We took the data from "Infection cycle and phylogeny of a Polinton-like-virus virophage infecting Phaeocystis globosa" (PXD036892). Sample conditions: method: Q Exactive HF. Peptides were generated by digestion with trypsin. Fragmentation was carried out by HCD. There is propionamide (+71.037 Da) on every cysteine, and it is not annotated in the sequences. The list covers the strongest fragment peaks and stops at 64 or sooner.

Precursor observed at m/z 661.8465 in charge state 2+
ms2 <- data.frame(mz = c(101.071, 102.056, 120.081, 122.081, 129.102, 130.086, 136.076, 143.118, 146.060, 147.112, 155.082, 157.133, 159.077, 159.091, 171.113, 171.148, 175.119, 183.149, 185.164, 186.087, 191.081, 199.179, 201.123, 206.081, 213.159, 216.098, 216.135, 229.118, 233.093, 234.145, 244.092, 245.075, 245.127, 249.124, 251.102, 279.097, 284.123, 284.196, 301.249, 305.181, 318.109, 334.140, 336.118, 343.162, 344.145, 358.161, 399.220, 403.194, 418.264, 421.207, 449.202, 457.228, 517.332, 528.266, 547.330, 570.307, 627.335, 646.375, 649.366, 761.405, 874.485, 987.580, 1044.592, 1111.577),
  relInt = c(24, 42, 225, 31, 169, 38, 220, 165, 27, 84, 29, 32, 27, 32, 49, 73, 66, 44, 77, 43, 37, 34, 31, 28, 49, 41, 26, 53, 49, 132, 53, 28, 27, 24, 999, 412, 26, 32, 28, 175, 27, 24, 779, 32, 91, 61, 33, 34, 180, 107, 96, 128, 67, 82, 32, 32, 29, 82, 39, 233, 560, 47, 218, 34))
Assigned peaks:
imm E	102.056
y1-H2O	129.102
y1-NH3	130.086
imm Y	136.076
int. GI-CO	143.118
y1	147.112
int. AS	159.077
int. GI	171.113
int. VL-CO	185.164
int. ID-CO	201.123
int. VL	213.159
y2-H2O	216.135
int. ID	229.118
y2	234.145
int. DE	245.075
a2	251.102
b2	279.097
int. GII	284.196
y3	305.181
b3-H2O	318.109
b3	336.118
int. DEV	344.145
int. IDE	358.161
int. GIID	399.220
y4	418.264
a4	421.207
b4	449.202
int. IDEV	457.228
y5	517.332
y6	646.375
y7	761.405
y8	874.485
y10	1044.592
Call: DYGIIDEVLASK, confident, 99%
Modified residues: none
Elemental formula: C59H95N13O21
Monoisotopic mass: 1321.6765 Da
Precursor mass error: +1.4 ppm
Intensity explained: 80%
Protein: ATP-dependent Clp protease proteolytic subunit (PANT1444_LOCUS13481, A0A7S0EWF6)
Protein positions: 242-253
Residues whose order the peaks leave open: D1-Y2